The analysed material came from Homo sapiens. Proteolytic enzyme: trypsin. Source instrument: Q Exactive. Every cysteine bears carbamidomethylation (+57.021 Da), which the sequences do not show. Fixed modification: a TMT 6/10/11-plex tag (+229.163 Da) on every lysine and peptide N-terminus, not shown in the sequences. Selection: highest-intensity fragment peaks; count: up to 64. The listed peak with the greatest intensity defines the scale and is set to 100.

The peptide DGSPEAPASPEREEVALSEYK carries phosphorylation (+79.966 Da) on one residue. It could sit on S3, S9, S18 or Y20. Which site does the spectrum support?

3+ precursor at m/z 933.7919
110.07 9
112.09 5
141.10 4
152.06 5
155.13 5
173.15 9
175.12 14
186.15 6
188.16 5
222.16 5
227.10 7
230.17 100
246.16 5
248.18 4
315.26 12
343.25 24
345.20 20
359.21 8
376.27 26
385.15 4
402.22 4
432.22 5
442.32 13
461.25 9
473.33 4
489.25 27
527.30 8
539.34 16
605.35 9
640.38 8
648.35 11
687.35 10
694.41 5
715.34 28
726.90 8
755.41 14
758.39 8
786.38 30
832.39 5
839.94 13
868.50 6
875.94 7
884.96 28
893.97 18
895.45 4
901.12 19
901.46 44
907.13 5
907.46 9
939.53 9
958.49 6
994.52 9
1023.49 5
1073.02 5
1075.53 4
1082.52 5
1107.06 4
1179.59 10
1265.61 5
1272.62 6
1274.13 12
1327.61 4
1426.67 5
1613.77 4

Agreement with b3 at 489.25, b5 at 715.34 and b6 at 786.38 is found for S9 but not for S3. Modification at S9 explains y4 at 755.41, y12(2+) at 839.94 and y6 at 939.53; modification at S18 does not. y2 at 539.34, y4 at 755.41 and y12(2+) at 839.94 will fit S9 but will not fit Y20. Result: site S9, DGSPEAPAS[+79.9663]PEREEVALSEYK.

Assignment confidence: high, 99%
Peak annotations: 112.09 (immonium R-NH3), 230.17 (cleaved tag), 345.20 (b1), 376.27 (y1), 402.22 (b2), 461.25 (a3), 489.25 (b3), 539.34 (y2), 687.35 (a5), 715.34 (b5), 726.90 (y10(2+)), 755.41 (y4), 758.39 (a6), 786.38 (b6), 832.39 (b14-H3PO4(2+)), 839.94 (y12(2+)), 868.50 (y5), 901.12 (parent-H3PO4(3+)), 901.46 (parent-H3PO4(3+)+i), 939.53 (y6), 958.49 (y15-H3PO4(2+)), 1023.49 (b9-H3PO4), 1107.06 (y18-H3PO4(2+))